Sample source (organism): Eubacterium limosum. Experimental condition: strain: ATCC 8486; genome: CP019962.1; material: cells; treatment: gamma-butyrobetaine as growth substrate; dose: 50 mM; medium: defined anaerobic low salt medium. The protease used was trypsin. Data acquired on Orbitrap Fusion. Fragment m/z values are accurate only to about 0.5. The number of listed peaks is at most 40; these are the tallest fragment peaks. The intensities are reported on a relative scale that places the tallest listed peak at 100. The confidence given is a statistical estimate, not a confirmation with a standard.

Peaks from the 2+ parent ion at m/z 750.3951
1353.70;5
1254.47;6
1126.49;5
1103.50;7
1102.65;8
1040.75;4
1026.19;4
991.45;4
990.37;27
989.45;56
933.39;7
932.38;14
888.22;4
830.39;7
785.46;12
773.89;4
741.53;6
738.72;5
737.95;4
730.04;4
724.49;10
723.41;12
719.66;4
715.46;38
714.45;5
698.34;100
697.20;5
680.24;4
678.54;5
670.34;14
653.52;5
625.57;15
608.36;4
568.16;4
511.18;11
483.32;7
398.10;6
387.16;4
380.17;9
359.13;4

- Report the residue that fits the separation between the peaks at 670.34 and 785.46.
  Observed difference: 115.12. Matching residue: aspartate (D). Residue mass: 115.03.

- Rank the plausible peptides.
  YSFLGFDPVVEVK
Est. probability: 0.99

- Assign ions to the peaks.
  {"380.17": "b3-H2O", "398.10": "b3", "483.32": "a4", "511.18": "b4", "568.16": "b5", "625.57": "y11(2+)", "670.34": "y6", "697.20": "b6-H2O", "715.46": "b6", "741.53": "parent-H2O(2+)", "785.46": "y7", "830.39": "b7", "932.38": "y8", "933.39": "y8 M+1", "989.45": "y9", "990.37": "y9 M+1", "1102.65": "y10", "1103.50": "y10 M+1", "1254.47": "b11", "1353.70": "b12"}

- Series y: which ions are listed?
  y6, y7, y8, y9, y10 and y11.

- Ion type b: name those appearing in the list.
  b3, b4, b5, b6, b7, b11 and b12.